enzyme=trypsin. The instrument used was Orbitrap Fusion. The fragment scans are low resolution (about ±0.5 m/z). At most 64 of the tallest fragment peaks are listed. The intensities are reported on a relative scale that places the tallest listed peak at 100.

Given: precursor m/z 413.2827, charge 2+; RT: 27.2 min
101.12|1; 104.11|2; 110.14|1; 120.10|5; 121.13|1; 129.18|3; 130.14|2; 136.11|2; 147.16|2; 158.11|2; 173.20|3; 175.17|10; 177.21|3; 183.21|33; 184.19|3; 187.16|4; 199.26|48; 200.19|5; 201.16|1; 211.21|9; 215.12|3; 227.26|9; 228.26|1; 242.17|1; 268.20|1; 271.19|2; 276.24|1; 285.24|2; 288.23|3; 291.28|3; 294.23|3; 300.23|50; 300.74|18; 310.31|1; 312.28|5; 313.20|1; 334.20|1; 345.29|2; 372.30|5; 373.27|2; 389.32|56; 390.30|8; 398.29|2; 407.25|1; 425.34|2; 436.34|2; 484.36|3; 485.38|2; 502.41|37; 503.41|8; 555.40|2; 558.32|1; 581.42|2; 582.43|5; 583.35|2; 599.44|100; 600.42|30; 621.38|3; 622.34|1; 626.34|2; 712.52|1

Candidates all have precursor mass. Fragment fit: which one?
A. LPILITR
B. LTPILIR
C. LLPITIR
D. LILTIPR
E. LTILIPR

C

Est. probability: 0.99
Peak labels:
175.17 y1
199.26 a2
227.26 b2
288.23 y2
300.23 y5^2
372.30 y3-17
389.32 y3
390.30 y3 M+1
484.36 y4-18
502.41 y4
503.41 y4 M+1
581.42 y5-18
582.43 y5-17
583.35 y5-17 M+1
599.44 y5
600.42 y5 M+1